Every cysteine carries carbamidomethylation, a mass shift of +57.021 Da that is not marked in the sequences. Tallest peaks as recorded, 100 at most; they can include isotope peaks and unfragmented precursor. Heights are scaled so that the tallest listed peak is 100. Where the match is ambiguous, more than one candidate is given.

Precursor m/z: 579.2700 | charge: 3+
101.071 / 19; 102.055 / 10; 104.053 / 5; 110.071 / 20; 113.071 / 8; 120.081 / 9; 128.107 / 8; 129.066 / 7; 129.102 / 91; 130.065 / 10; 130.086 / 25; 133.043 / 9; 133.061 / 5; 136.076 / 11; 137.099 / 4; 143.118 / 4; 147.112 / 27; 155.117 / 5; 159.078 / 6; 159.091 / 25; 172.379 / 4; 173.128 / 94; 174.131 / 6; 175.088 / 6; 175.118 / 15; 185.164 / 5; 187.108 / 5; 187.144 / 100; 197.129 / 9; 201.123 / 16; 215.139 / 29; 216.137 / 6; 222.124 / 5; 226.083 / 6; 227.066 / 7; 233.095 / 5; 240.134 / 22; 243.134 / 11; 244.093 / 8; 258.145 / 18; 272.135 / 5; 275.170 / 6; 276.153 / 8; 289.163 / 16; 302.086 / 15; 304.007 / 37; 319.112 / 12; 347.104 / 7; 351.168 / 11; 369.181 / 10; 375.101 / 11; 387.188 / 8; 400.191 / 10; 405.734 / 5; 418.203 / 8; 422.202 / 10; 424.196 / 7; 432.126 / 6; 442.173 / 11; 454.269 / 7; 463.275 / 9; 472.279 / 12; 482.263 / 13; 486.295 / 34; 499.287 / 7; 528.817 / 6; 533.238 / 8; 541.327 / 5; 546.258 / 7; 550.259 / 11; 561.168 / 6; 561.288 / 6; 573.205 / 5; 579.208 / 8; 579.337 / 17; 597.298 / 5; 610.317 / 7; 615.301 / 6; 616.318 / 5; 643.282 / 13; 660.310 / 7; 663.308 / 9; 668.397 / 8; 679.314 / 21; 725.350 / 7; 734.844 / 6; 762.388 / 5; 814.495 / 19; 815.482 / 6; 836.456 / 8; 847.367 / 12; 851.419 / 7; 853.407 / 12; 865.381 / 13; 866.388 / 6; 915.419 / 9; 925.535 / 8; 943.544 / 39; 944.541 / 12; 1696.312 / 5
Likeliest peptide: EKELQDQWEQM(ox)QK 99%
Modifications: oxidation on M11
Molecular formula: C73H114N20O27S
Theoretical neutral mass: 1734.7883 Da
Cleavages seen: 8 of 12
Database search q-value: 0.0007
Order not fixed by the main ion series: E1-K2, L4-Q7
Fragment assignments: {"147.112": "y1", "275.170": "y2", "422.202": "y3", "550.259": "y4", "679.314": "y5", "865.381": "y6", "258.145": "b2", "387.188": "b3", "129.102": "y1-H2O", "130.086": "y1-NH3", "533.238": "y4-NH3", "847.367": "y6-H2O", "424.196": "y6-H2O++", "240.134": "b2-H2O", "369.181": "b3-H2O", "482.263": "b4-H2O", "610.317": "b5-H2O", "725.350": "b6-H2O", "853.407": "b7-H2O", "102.055": "a1", "499.287": "int KELQ", "101.071": "immonium Q", "104.053": "immonium M", "159.091": "immonium W", "866.388": "y6 isotope"}

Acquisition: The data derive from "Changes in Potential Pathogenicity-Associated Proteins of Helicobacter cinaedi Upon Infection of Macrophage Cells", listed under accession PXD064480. The analysed material came from Helicobacter cinaedi CCUG 18818 = ATCC BAA-847. The digestion used trypsin. Spectra from Q Exactive HF.